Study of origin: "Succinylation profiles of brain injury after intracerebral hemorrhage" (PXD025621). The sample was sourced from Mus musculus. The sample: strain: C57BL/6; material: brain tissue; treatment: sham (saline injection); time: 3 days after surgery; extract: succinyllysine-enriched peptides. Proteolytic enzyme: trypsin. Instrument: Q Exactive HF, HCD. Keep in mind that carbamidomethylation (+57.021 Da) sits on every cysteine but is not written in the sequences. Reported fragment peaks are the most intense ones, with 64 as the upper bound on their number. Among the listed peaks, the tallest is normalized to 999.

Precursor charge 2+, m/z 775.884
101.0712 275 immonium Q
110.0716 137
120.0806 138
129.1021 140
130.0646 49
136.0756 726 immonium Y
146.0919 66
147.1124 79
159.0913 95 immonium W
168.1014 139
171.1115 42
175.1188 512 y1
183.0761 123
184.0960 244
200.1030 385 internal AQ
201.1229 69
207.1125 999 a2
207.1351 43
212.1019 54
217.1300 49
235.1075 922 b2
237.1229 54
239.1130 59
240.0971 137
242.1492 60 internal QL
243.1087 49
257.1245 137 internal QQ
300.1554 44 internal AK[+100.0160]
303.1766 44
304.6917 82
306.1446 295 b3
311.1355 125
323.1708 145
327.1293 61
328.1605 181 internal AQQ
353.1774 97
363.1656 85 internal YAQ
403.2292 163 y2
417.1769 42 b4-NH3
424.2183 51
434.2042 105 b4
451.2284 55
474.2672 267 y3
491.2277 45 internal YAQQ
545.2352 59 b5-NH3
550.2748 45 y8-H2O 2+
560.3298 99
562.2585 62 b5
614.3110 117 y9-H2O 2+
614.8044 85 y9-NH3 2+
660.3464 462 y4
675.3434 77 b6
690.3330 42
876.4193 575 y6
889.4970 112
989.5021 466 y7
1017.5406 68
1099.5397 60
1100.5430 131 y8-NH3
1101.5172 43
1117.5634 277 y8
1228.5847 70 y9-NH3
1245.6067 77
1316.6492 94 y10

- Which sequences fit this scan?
  AYAQQLTDWAK[+100.0160]R
Certainty: high

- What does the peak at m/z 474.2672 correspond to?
  The peak at m/z 474.2672 belongs to y3, i.e. the last 3 residues (AKR), charge 1+.

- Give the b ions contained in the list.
  b2, b3, b4, b5 and b6.

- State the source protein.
  Protein kinase C and casein kinase substrate in neurons protein 1 (Pacsin1, Q61644), residues 52 to 63.

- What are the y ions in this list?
  y1, y2, y3, y4, y6, y7, y8 and y10.